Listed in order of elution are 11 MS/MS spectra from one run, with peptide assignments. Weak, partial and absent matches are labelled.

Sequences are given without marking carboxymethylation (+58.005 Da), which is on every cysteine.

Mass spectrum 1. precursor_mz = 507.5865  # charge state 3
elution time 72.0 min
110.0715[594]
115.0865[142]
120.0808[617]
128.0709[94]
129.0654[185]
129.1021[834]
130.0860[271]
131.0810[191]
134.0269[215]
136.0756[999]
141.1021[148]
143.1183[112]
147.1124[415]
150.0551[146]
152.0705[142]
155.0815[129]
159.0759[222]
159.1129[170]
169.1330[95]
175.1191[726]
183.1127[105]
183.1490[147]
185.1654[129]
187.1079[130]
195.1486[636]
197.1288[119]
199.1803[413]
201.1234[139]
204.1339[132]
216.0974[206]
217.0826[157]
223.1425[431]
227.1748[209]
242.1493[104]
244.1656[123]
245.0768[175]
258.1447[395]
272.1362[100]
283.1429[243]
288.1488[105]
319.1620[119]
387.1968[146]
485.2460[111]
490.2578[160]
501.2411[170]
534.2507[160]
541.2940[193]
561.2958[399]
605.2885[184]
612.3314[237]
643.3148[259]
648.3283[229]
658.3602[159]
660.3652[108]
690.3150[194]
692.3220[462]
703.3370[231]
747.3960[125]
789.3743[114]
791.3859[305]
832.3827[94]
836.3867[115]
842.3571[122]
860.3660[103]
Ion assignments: 147.1124 y1 +K; 561.2958 y5; 660.3652 y6 +V; 747.3960 y7 +S; 288.1488 b2 +MR; 541.2940 b5 +PGV; 612.3314 b6 +A; 860.3660 b8 +CS; 129.1021 y1-H2O; 130.0860 y1-NH3; 258.1447 y2-NH3; 842.3571 b8-H2O; 832.3827 a8; 501.2411 prec-H2O(3+)
What it could be:
#1 MRPGVACSVSQAQK as its M+1 isotope, 99%
Backbone bonds with an ion: 7 of 13
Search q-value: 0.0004
Order not shown by the fragments: M1-R2, P3-V5, S10-Q13

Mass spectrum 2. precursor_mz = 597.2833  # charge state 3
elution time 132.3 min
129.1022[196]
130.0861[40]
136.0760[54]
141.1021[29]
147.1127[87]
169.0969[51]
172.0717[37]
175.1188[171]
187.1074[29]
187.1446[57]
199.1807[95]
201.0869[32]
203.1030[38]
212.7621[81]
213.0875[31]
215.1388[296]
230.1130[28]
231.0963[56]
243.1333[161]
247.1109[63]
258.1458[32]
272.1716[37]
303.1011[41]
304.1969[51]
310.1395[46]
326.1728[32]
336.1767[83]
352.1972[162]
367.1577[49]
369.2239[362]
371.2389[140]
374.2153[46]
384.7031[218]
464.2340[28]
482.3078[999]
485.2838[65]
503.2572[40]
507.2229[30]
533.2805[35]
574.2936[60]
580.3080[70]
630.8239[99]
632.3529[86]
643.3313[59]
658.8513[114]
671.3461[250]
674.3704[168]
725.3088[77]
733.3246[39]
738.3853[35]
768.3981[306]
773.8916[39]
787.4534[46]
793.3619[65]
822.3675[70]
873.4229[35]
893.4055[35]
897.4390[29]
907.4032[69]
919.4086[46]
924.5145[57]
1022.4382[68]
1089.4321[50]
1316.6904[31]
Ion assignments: 175.1188 y1 +R; 374.2153 y4 +AGA; 503.2572 y5 +E; 574.2936 y6 +A; 671.3461 y7 +P; 336.1767 y7(2+); 768.3981 y8 +P; 384.7031 y8(2+); 897.4390 y9 +E; 822.3675 b9; 893.4055 b10 +A; 1022.4382 b11 +E; 230.1130 internal-SAA; 310.1395 internal-PPN[Deamidated]; 367.1577 internal-PPN[Deamidated]G
What it could be:
#1 EPAPPN[Deamidated]GSAAEPPAEAGAR, 80%

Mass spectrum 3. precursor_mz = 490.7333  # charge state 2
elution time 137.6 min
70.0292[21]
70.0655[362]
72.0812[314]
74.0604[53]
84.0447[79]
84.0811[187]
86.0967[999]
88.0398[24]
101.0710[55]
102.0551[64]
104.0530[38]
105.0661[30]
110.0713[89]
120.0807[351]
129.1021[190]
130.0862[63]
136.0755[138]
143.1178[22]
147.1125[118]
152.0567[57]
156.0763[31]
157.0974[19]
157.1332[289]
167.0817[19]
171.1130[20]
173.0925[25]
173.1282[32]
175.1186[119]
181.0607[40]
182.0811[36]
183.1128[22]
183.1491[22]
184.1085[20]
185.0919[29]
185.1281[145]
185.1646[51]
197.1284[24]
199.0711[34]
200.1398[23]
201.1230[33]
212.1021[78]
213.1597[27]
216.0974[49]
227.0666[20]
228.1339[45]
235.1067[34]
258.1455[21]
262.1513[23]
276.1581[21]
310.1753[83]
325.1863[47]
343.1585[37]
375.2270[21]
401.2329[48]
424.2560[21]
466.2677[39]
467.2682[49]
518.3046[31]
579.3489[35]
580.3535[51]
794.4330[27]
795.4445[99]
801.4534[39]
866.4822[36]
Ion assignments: no ion series assigned
What it could be: no reliable match

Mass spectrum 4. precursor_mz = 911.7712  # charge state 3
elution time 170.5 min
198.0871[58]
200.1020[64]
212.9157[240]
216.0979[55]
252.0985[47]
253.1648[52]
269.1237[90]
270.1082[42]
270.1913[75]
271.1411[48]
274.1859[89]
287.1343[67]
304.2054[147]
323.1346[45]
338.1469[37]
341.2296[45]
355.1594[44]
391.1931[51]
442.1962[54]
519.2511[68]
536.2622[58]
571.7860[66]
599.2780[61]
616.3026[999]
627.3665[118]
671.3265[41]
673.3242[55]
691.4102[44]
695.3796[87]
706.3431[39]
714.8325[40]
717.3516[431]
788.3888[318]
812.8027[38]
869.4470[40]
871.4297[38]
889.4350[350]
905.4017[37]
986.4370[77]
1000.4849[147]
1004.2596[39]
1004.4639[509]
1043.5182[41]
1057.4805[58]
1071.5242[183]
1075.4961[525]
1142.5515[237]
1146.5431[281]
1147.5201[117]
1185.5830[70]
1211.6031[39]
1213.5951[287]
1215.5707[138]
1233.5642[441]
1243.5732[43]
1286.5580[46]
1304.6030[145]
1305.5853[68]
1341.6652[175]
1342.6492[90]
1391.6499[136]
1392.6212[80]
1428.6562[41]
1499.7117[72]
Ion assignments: 391.1931 y3 +TDR; 519.2511 y5 +GA; 616.3026 y6 +P; 717.3516 y7 +T; 788.3888 y8 +A; 889.4350 y9 +T; 1004.4639 y10 +D; 1075.4961 y11 +A; 1146.5431 y12 +A; 1233.5642 y13 +S; 1304.6030 y14 +A; 1391.6499 y15 +S; 270.1913 b2 +LR; 341.2296 b3 +A; 695.3796 b6 +PEQ; 869.4470 b8 +SS; 1000.4849 b9 +M; 1071.5242 b10 +A; 536.2622 b10(2+); 1142.5515 b11 +A; 571.7860 b11(2+); 1213.5951 b12 +A; 1341.6652 b13 +Q; 671.3265 b13(2+); 1499.7117 b15 +SA; 599.2780 y6-NH3; 871.4297 y9-H2O; 986.4370 y10-H2O; 1057.4805 y11-H2O; 1215.5707 y13-H2O; 253.1648 b2-NH3; 706.3431 b14-NH3(2+); 198.0871 internal-QS-H2O; 200.1020 internal-AQ; 216.0979 internal-QS; 269.1237 internal-AQS-H2O; 271.1411 internal-AAQ; 287.1343 internal-AQS; 355.1594 internal-PEQ
What it could be:
#1 LRAPEQSSMAAAQSASAADTATPGATDR as its M+1 isotope, 99%
Backbone bonds with an ion: 20 of 27
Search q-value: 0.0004
Order not shown by the fragments: L1-R2, P4-Q6, G24-A25, T26-R28

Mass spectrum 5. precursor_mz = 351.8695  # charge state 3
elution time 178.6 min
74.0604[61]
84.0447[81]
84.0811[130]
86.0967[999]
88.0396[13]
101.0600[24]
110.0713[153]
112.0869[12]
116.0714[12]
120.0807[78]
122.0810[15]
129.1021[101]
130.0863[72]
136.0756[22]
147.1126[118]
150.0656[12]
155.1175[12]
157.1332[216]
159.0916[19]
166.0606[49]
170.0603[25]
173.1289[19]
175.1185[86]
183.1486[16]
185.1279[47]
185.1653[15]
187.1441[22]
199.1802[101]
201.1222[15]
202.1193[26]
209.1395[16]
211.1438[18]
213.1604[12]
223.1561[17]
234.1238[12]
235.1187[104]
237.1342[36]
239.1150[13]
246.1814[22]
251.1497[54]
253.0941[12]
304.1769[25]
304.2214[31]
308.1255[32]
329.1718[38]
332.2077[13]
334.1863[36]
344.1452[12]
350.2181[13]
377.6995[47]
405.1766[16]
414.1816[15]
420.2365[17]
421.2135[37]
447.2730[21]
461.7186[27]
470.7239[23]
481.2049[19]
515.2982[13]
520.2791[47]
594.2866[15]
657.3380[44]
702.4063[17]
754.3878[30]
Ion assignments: 147.1126 y1 +K; 74.0604 y1(2+); 308.1255 y2 +C; 421.2135 y3 +L; 520.2791 y4 +V; 657.3380 y5 +H; 329.1718 y5(2+); 754.3878 y6 +P; 377.6995 y6(2+); 185.1279 b2 +AL; 129.1021 y1-H2O; 130.0863 y1-NH3; 157.1332 a2; 183.1486 internal-LP-CO; 185.1653 internal-VL-CO; 209.1395 internal-HV-CO; 211.1438 internal-LP; 213.1604 internal-VL; 235.1187 internal-PH; 237.1342 internal-HV; 334.1863 internal-PHV; 350.2181 internal-HVL; 447.2730 internal-LPHV; 84.0811 immonium K-NH3; 86.0967 immonium L/I; 110.0713 immonium H
What it could be:
#1 ALLPHVLCK as its M+2 isotope, 90%
Backbone bonds with an ion: 7 of 8
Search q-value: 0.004
Order not shown by the fragments: A1-L2

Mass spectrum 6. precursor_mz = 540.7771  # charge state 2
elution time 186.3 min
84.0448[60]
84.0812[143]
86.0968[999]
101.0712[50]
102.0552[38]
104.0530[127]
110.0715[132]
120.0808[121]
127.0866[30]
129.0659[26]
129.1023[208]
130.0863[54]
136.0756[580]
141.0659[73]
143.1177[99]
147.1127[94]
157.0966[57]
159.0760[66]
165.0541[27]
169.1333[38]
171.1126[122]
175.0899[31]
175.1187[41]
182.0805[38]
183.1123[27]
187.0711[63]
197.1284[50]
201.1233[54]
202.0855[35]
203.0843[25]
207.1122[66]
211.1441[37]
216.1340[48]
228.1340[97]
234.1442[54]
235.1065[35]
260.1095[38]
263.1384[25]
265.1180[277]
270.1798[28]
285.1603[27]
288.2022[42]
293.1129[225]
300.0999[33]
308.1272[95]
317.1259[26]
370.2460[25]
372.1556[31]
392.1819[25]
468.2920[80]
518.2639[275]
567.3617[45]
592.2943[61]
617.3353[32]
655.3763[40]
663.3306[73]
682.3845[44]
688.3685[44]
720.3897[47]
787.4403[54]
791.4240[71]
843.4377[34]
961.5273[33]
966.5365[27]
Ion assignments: 147.1127 y1 +K; 308.1272 y2 +C; 518.2639 y4 +PL; 617.3353 y5 +V; 688.3685 y6 +A; 787.4403 y7 +V; 293.1129 b2 +YE; 392.1819 b3 +V; 129.1023 y1-H2O; 130.0863 y1-NH3; 265.1180 a2; 143.1177 internal-VA-CO; 169.1333 internal-VP-CO; 171.1126 internal-VA; 197.1284 internal-VP; 211.1441 internal-PL; 270.1798 internal-VAV; 372.1556 internal-PLC; 84.0448 immonium E-H2O; 84.0812 immonium K-NH3; 86.0968 immonium L/I; 102.0552 immonium E; 136.0756 immonium Y
What it could be:
#1 YEVAVPLCK as its M+1 isotope, 99%
Backbone bonds with an ion: 6 of 8
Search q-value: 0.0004
Order not shown by the fragments: Y1-E2, P6-L7

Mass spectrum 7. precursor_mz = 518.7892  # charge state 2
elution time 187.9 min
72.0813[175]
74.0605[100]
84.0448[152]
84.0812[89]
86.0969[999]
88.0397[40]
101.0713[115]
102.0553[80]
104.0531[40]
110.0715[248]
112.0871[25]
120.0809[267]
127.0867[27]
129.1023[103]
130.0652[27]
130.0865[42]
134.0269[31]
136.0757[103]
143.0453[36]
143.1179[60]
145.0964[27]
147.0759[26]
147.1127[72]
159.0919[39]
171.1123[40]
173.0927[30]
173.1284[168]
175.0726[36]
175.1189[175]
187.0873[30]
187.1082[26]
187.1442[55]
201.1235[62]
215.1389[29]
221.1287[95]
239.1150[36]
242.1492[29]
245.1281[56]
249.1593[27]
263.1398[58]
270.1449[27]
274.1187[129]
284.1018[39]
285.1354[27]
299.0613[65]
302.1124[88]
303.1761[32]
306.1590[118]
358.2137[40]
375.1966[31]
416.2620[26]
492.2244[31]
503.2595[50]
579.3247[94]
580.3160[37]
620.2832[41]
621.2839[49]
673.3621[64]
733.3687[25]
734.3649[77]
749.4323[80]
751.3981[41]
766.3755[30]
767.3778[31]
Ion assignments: 175.1189 y1 +R; 579.3247 y5; 749.4323 y7 +GL; 175.0726 b2 +SS; 270.1449 b3-H2O; 147.0759 a2; 242.1492 internal-GLA; 86.0969 immonium L/I; 112.0871 immonium R-NH3; 136.0757 immonium Y
What it could be:
#1 SSLGLGLAYR, 30%

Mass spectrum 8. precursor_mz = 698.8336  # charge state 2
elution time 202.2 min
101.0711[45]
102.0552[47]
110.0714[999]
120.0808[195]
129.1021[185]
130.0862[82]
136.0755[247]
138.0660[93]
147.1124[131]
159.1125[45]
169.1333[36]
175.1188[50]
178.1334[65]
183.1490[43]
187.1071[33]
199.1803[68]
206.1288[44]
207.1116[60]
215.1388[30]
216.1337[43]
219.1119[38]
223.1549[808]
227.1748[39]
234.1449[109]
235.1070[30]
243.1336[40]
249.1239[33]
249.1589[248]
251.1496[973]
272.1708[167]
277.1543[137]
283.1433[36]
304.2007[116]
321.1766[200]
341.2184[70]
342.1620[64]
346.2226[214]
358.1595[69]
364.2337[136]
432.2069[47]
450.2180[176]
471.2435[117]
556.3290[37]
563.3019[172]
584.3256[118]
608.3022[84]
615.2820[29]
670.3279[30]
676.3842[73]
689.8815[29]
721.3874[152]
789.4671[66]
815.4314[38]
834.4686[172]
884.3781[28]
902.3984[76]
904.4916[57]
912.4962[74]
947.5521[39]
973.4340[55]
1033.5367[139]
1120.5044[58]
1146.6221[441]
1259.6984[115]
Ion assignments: 615.2820 y5; 902.3984 y8 +GTE; 973.4340 y9 +A; 1120.5044 y10 +F; 277.1543 b2 +IY; 249.1589 a2; 102.0552 immonium E; 110.0714 immonium H; 120.0808 immonium F; 136.0755 immonium Y
What it could be:
#1 IYFAGTETATHW, 80%

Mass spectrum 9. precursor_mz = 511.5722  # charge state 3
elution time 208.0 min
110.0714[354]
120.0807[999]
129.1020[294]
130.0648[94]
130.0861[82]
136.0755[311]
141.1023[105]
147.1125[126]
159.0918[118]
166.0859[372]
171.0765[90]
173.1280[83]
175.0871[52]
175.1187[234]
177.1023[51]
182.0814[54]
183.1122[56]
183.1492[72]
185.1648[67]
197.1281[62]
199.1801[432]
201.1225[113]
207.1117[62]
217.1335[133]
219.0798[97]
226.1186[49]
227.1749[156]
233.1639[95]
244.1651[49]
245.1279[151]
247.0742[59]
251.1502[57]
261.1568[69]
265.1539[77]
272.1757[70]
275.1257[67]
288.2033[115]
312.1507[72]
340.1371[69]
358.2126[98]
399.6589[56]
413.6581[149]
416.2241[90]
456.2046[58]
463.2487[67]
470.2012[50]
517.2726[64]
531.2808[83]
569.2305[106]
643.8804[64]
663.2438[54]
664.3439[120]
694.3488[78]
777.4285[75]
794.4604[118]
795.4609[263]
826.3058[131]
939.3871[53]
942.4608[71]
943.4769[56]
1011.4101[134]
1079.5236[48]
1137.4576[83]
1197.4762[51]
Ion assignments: 166.0859 y1 +F; 265.1539 y2 +V; 663.2438 b6; 826.3058 b7 +Y; 413.6581 b7(2+); 939.3871 b8 +L; 470.2012 b8(2+); 1137.4576 b10-H2O; 569.2305 b10-H2O(2+); 110.0714 immonium H; 120.0807 immonium F; 136.0755 immonium Y
What it could be:
#1 HSHEGDYLESIVF, 80%

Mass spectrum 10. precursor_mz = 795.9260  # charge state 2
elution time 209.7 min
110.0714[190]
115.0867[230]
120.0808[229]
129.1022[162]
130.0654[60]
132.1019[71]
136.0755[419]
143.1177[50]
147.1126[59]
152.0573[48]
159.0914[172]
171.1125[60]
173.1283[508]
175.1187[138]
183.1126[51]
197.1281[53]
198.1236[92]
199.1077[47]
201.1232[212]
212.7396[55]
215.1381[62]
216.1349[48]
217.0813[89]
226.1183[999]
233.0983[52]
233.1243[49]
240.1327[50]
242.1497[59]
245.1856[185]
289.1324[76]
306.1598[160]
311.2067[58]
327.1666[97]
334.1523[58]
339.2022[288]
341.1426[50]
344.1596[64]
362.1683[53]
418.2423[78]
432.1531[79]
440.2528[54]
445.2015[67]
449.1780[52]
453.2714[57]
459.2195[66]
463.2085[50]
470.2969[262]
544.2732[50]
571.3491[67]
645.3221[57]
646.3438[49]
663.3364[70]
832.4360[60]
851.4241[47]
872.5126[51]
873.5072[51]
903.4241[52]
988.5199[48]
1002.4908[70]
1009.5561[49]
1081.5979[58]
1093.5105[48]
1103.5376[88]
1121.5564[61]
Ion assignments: 132.1019 y1 +I; 245.1856 y2 +I; 470.2969 y4 +PQ; 571.3491 y5 +T; 872.5126 y8 +TTV; 201.1232 b2 +LS; 459.2195 b5 +GSN; 1121.5564 b11; 453.2714 y4-NH3; 183.1126 b2-H2O; 240.1327 b3-H2O; 327.1666 b4-H2O; 903.4241 b9-H2O; 1002.4908 b10-H2O; 1103.5376 b11-H2O; 173.1283 a2; 339.2022 internal-PQI; 344.1596 internal-PYT-H2O; 362.1683 internal-PYT; 440.2528 internal-TPQI; 663.3364 internal-PYTTVT; 136.0755 immonium Y
What it could be:
#1 LSGSNPYTTVTPQII, 99%
Backbone bonds with an ion: 7 of 14
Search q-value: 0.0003
Order not shown by the fragments: L1-S2, G3-N5, P6-Y7, T8-V10, P12-Q13

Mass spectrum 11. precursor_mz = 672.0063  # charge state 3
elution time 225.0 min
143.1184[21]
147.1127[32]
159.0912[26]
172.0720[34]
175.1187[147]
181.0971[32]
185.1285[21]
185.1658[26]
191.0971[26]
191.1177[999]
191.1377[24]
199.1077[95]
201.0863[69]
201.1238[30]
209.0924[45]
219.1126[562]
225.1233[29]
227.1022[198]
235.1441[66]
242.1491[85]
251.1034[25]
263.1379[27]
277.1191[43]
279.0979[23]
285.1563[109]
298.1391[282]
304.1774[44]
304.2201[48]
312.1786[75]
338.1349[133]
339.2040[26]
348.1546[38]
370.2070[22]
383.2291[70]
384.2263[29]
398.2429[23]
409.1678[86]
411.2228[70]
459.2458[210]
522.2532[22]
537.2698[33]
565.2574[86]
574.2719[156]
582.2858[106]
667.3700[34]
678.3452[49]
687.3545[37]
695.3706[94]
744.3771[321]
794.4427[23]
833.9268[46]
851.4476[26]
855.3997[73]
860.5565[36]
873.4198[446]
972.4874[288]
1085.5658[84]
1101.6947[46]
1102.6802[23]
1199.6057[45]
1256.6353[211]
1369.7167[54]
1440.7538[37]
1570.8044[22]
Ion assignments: 175.1187 y1 +R; 312.1786 y2 +H; 459.2458 y3 +F; 574.2719 y4 +D; 687.3545 y5 +L; 744.3771 y6 +G; 873.4198 y7 +E; 972.4874 y8 +V; 1085.5658 y9 +L; 1199.6057 y10 +N; 1256.6353 y11 +G; 1369.7167 y12 +L; 833.9268 y15(2+) +PEA; 219.1126 b2 +AF; 348.1546 b3 +E; 191.1177 a2; 172.0720 internal-GN; 185.1285 internal-AL; 199.1077 internal-EP-CO; 201.0863 internal-EA; 209.0924 internal-EP-H2O; 227.1022 internal-EP; 242.1491 internal-ALG; 277.1191 internal-FE; 285.1563 internal-LGN; 298.1391 internal-PEA; 384.2263 internal-GNLV; 411.2228 internal-PEAL; 582.2858 internal-PEALGN
What it could be:
#1 AFEPEALGNLVEGLDFHR, 99%
Backbone bonds with an ion: 14 of 17
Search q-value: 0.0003
Order not shown by the fragments: A1-F2, P4-A6

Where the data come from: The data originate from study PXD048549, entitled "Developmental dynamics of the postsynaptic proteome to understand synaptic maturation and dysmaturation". The study covers Callithrix jacchus and Mus musculus. Experimental condition: health: normal; time: adult; extract: postsynaptic density fraction. The protease here was trypsin. Note that the data were acquired on Q Exactive HF-X with HCD fragmentation.